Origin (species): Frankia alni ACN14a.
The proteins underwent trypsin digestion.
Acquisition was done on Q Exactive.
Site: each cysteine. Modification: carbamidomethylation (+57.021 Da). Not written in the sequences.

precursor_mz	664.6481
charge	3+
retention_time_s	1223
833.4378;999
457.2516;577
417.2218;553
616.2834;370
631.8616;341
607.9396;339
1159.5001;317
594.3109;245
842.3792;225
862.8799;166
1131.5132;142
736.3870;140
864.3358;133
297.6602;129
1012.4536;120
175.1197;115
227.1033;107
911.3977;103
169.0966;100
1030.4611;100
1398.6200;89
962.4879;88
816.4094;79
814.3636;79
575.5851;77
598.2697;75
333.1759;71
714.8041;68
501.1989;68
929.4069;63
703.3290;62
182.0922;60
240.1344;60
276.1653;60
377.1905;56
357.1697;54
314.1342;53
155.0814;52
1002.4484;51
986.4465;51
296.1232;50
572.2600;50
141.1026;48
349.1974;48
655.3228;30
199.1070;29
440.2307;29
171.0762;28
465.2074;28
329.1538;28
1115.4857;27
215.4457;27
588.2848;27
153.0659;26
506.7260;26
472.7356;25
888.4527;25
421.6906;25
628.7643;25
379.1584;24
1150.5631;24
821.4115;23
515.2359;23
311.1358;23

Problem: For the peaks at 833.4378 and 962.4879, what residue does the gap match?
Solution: Here the gap is 129.0501, a match for glutamate (E) with its residue mass of 129.0426.

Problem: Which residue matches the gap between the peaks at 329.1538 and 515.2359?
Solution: Observed difference: 186.0821. Matching residue: tryptophan (W). Residue mass: 186.0793.

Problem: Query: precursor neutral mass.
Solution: In daltons, 1990.922, from (m/z − 1.00728) × 3.

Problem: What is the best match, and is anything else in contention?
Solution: GRDWTPESTEPAAHPNAR
Conf.: 99%
Next best: none

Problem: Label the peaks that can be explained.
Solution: internal-PA-CO = 141.1026, internal-PA = 169.0966, y1 = 175.1197, internal-TP = 199.1070, internal-PE = 227.1033, internal-PAA = 240.1344, internal-PES-H2O = 296.1232, y5++ = 297.6602, internal-PES = 314.1342, b3 = 329.1538, y6++ = 333.1759, b6++ = 357.1697, internal-PAAH = 377.1905, y8++ = 417.2218, b7++ = 421.6906, y4-NH3 = 440.2307, y4 = 457.2516, b8++ = 465.2074, y9-H2O++ = 472.7356, b9-H2O++ = 506.7260, b4 = 515.2359, a5 = 588.2848, y5 = 594.3109, b5-H2O = 598.2697, b5 = 616.2834, y7 = 736.3870, y8-NH3 = 816.4094, y8 = 833.4378, b7 = 842.3792, b8-H2O = 911.3977, b8 = 929.4069, y9 = 962.4879, b9-H2O = 1012.4536, b9 = 1030.4611, a10 = 1131.5132, y11 = 1150.5631, b10 = 1159.5001, b13 = 1398.6200

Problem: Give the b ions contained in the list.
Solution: b3, b4, b5, b6, b7, b8, b9, b10 and b13.

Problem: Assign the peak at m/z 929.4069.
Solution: The peak at m/z 929.4069 comes from b8, that is, the first 8 residues (GRDWTPES), charge 1+.

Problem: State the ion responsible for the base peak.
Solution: Peak m/z 833.4378 -> y8: the last 8 residues (PAAHPNAR), charge 1+.